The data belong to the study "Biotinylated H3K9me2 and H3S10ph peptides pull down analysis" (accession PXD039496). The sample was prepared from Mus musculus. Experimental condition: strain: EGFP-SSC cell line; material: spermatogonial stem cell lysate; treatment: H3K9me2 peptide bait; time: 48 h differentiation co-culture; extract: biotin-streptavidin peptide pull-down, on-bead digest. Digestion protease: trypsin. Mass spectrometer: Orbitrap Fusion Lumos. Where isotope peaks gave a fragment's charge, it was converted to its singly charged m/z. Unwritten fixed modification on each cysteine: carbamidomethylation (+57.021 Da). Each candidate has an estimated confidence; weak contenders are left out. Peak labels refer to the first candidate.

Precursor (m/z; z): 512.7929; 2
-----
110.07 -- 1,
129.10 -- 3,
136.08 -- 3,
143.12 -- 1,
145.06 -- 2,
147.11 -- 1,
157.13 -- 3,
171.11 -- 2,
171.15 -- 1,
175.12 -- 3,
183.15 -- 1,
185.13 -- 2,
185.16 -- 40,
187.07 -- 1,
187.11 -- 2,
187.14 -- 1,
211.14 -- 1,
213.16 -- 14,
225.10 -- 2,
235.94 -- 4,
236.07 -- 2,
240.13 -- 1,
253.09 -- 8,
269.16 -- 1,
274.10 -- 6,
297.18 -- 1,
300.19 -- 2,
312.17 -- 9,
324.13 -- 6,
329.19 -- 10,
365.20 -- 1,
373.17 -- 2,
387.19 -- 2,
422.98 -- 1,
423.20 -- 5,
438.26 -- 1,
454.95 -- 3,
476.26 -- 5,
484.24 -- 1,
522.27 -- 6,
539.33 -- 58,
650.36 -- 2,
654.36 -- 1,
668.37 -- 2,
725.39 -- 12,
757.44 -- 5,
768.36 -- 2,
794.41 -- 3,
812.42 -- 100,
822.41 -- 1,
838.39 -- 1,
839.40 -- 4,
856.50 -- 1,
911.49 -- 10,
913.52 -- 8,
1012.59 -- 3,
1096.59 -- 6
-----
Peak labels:
175.12 y1+
329.19 y3+
539.33 y5+
668.37 y6+
725.39 y7+
812.42 y8+
911.49 y9+
213.16 b2+
300.19 b3+
312.17 y3-NH3+
650.36 y6-H2O+
794.41 y8-H2O+
185.16 a2+
145.06 internal-SG
183.15 internal-PL-CO
187.07 internal-GE
187.11 internal-VS
211.14 internal-PL
274.10 internal-SGE
373.17 internal-VSGE
Best candidate: IVSGEPLPGR
Confidence: 99%
Modified residues: none
Error: -0.0 ppm
Share of listed intensity explained: 74%
Protein: La-related protein 7 (Larp7, Q05CL8)
Protein's organism: Mus musculus
Neutral mass: 1023.571 Da